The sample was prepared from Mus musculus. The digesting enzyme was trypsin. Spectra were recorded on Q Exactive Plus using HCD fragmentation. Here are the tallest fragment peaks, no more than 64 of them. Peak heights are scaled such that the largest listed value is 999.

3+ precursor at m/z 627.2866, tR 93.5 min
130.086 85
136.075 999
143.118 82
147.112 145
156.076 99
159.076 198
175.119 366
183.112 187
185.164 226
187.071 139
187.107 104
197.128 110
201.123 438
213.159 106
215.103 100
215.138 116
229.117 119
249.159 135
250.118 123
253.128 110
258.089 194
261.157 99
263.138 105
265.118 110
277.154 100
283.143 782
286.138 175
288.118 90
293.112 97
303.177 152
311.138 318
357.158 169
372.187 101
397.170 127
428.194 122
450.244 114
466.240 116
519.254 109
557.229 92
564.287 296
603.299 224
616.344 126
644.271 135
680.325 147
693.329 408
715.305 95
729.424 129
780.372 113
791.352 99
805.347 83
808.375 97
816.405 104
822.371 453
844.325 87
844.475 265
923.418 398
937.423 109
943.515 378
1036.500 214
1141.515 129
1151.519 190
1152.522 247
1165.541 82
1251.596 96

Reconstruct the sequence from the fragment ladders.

The precursor at m/z 627.2866 with charge 3+ has a neutral mass of 1878.838 Da.

y series from the C-terminal end, starting value H2O + H+ (19.018):
y1 175.119: +156.101 = R
y2 303.177: +128.058 = Q
y3 450.244: +147.067 = F
y4 564.287: +114.043 = N
y5 693.329: +129.042 = E
y6 822.371: +129.042 = E
y7 923.418: +101.047 = T
y8 1036.500: +113.082 = L/I
y9 1165.541: +129.041 = E
Difference between MH+ and the last y ion: 714.30 = an unassigned stretch

b series, reading in from the N-terminus, initial value a proton (1.007):
b2 159.076: +158.069 = a gap consistent with A + S, or G + T
b3 288.118: +129.042 = E
b ion 644.271: +356.153 = an unassigned stretch
b ion 715.305: +71.034 = A

Reading, N- to C-terminus: {158.069}E{356.153}AELTEENFQR (unresolved stretches are given as masses). L stands for leucine or isoleucine, which have the same mass.

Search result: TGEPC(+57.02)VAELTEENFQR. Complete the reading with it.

158.069: TG, 158.069 by calculation
356.153: PC(+57.02)V, 356.152 by calculation
The peptide's calculated mass is 1878.842 Da.

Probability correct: 0.99
Matched peaks: y1 at 175.119 | y2 at 303.177 | y3 at 450.244 | y4 at 564.287 | y5 at 693.329 | y6 at 822.371 | y7 at 923.418 | y8 at 1036.500 | y9 at 1165.541 | b2 at 159.076 | b3 at 288.118 | b6 at 644.271 | b7 at 715.305 | y6-NH3 at 805.347 | internal-PC(+57.02)V at 357.158 | internal-PC(+57.02)VA at 428.194
Apparently also in the isolation window: EVADVLVDGYNVHYGAR/3 at m/z 626.31, with b2 at 229.117 | y4 at 466.240 | y5 at 603.299 | y7 at 816.405 | y10 at 1151.519